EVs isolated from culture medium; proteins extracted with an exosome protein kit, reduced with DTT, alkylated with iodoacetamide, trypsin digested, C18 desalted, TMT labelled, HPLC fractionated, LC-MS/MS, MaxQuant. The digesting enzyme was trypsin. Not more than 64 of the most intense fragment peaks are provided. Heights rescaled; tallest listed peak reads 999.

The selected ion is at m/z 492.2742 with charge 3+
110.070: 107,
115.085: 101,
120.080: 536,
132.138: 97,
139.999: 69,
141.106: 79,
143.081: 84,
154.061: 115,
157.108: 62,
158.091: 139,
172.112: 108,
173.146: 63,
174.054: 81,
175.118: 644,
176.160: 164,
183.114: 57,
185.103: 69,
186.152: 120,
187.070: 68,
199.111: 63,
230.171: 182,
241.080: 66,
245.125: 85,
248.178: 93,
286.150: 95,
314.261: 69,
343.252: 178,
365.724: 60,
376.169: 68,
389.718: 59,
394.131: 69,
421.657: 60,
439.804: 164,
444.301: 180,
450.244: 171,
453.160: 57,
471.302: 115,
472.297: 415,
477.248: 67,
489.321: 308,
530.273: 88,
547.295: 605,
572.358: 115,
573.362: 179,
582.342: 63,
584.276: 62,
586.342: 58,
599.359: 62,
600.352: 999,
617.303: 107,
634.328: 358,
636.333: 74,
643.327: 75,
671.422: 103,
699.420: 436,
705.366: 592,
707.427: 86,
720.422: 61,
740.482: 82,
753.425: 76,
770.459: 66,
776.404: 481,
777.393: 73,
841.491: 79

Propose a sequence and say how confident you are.
* [TMT6plex]-LEQVAASPFQR (prob. 0.99)

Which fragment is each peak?
175.118 (y1), 450.244 (y3), 547.295 (y4), 634.328 (y5), 705.366 (y6), 776.404 (y7), 343.252 (b1), 472.297 (b2), 600.352 (b3), 699.420 (b4), 770.459 (b5), 841.491 (b6), 157.108 (y1-H2O), 158.091 (y1-NH3), 286.150 (y2-NH3), 530.273 (y4-NH3), 617.303 (y5-NH3), 582.342 (b3-H2O), 753.425 (b5-NH3), 444.301 (a2), 572.358 (a3), 671.422 (a4), 115.085 (int(AA-CO)), 143.081 (int(AA)), 245.125 (int(PF)), 120.080 (imm F), 230.171 (intact tag)

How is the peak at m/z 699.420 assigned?
Ion b4 is the peak at m/z 699.420: the first 4 residues (LEQV), charge 1+.

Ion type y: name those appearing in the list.
y1, y3, y4, y5, y6 and y7.